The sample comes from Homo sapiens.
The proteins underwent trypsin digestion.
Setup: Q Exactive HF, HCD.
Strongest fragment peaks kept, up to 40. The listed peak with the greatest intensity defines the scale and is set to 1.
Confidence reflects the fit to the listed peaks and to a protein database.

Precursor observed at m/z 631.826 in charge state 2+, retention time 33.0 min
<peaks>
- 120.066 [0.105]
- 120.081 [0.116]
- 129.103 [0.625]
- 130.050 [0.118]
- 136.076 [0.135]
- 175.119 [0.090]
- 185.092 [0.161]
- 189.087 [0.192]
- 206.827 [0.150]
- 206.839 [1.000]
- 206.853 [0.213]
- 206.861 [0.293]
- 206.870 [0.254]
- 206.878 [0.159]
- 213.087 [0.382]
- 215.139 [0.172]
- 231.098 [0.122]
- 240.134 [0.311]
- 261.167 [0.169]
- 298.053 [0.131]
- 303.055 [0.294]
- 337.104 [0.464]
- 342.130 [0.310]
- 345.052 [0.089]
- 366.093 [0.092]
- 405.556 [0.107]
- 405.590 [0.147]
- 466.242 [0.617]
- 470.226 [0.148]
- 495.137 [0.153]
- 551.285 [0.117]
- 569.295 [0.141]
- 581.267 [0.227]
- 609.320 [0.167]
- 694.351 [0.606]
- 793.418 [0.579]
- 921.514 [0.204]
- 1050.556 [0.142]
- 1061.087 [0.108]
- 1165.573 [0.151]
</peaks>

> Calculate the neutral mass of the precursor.
Evaluating 2 × (m/z − 1.00728) gives 1261.637 Da.

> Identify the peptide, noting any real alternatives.
PDEKVLDSGFR
How sure: 99%

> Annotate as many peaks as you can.
120.081 Imm-F | 175.119 y1 | 185.092 a2 | 213.087 b2 | 342.130 b3 | 466.242 y4 | 470.226 b4 | 551.285 b5-H2O | 569.295 b5 | 581.267 y5 | 694.351 y6 | 793.418 y7 | 921.514 y8 | 1050.556 y9 | 1165.573 y10

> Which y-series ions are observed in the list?
y1, y4, y5, y6, y7, y8, y9 and y10.

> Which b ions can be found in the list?
b2, b3, b4 and b5.